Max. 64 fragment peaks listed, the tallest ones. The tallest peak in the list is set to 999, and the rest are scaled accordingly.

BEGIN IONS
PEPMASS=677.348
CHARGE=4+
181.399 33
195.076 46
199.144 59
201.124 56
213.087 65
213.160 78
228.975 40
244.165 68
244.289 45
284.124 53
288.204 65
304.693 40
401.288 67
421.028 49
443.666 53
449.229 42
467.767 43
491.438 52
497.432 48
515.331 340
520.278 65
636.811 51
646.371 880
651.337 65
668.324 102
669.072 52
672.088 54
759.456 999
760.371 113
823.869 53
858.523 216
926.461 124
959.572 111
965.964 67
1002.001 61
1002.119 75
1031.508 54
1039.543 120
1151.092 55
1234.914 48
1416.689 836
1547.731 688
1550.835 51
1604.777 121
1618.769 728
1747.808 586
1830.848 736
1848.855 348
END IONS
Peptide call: LGISHVVTGHNADDMAETVLMNILR
ID confidence: 0.90
Competing matches: none found
Modified residues: none | Formula: C115H192N34O37S2 | Monoisotopic mass: 2705.3629 Da | Explained intensity: 78% | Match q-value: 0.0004 | Precursor neutral mass: 2705.363 Da
Annotated peaks: {"199.14": "int(VV)", "201.12": "int(IS)", "213.16": "int(VL)", "288.20": "y2", "401.29": "y3", "515.33": "y4", "646.37": "y5", "651.34": "b13^2+", "759.46": "y6", "858.52": "y7", "959.57": "y8", "1416.69": "b14", "1547.73": "b15", "1618.77": "b16", "1747.81": "b17", "1830.85": "b18-18", "1848.86": "b18"}

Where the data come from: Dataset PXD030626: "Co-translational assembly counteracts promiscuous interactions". Sample from Saccharomyces cerevisiae. Experimental condition: material: affinity pull-down eluate. Digestion enzyme: trypsin. The instrument in this experiment was Orbitrap Fusion Lumos. Fragments with a clear isotope pattern were recalculated as singly charged ions.